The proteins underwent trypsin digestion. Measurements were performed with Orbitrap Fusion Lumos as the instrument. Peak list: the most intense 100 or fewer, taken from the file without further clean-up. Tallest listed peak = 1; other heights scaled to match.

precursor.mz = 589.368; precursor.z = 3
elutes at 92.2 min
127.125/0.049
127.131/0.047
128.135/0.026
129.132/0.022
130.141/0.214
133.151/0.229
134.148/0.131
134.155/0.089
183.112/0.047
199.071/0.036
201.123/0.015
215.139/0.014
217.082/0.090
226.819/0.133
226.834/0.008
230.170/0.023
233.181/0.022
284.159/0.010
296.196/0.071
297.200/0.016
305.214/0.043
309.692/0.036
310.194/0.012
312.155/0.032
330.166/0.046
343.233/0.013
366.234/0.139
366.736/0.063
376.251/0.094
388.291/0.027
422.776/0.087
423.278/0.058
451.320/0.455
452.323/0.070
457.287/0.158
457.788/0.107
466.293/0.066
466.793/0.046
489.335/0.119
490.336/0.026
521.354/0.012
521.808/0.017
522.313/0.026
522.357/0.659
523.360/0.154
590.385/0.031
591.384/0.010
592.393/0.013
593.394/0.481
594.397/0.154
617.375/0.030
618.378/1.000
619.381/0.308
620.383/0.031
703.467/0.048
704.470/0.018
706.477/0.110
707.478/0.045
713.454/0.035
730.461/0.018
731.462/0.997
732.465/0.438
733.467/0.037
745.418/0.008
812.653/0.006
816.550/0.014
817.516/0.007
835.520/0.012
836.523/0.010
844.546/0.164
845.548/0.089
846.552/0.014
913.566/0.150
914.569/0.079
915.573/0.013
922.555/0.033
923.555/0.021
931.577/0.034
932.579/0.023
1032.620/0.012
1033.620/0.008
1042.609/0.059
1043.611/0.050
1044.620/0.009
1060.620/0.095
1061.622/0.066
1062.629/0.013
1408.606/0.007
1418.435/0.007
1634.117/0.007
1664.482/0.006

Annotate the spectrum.
y1: 451.320
y2: 522.357
y3: 593.394
y4: 706.477
y5: 835.520
y6: 922.555
b1: 376.251
b2: 489.335
b3: 618.378
b4: 731.462
b5: 844.546
b6: 931.577
b7: 1060.620
y5-18: 817.516
b4-18: 713.454
b6-18: 913.566
b7-18: 1042.609
a4: 703.467
a5: 816.550
a7: 1032.620
IS-18 internal: 183.112
SE-18 internal: 199.071
IS internal: 201.123
SE internal: 217.082
ISE-18 internal: 312.155
ISE internal: 330.166
cleaved tag: 305.214
reporter ion: 127.125
reporter ion: 127.131
reporter ion: 128.135
reporter ion: 129.132
reporter ion: 130.141
reporter ion: 133.151
reporter ion: 134.148
reporter ion: 134.155
y1 isotope: 452.323
b2 isotope: 490.336
y2 isotope: 523.360
y3 isotope: 594.397
b3 isotope: 619.381
b3 2nd isotope: 620.383
a4 isotope: 704.470
y4 isotope: 707.478
b4 isotope: 732.465
b4 2nd isotope: 733.467
y5 isotope: 836.523
b5 isotope: 845.548
b5 2nd isotope: 846.552
b6-18 isotope: 914.569
b6-18 2nd isotope: 915.573
y6 isotope: 923.555
b6 isotope: 932.579
a7 isotope: 1033.620
b7-18 isotope: 1043.611
b7-18 2nd isotope: 1044.620
b7 isotope: 1061.622
b7 2nd isotope: 1062.629

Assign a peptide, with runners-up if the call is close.
1) [TMTpro]-ALEIISELAAK[TMTpro]	secure

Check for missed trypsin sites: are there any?
None were missed.

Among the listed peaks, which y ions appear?
y1, y2, y3, y4, y5 and y6.

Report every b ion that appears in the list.
b1, b2, b3, b4, b5, b6 and b7.